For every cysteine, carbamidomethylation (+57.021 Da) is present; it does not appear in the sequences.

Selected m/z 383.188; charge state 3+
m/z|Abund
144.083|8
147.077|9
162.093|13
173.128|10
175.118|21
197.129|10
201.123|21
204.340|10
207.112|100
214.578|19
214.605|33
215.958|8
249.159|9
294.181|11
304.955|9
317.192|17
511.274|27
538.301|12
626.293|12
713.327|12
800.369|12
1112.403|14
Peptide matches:
1. SFLSSDGHAAR (0.99)
Theoretical neutral mass: 1146.5418 Da
Bond coverage: 6 of 10
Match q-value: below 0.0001
Protein match: Siderophore exporter MmpL4 (mmpL4, P9WJV3)
Position in protein: 702-712
Organism: Mycobacterium tuberculosis
Observed mass: 1146.542 Da
Matched peaks:
m/z 173.13: int(LS-CO)
m/z 175.12: y1
m/z 201.12: int(LS)
m/z 207.11: a2
m/z 317.19: y3
m/z 511.27: y5
m/z 626.29: y6
m/z 713.33: y7
m/z 800.37: y8

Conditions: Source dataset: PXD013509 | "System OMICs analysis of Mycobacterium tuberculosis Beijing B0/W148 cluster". The sample comes from Mycobacterium tuberculosis. Experimental condition: material: cells; medium: Middlebrook 7H9 with OADC; extract: whole-cell lysate, in-gel trypsin digest. Digestion protease: trypsin. Instrument: Q Exactive.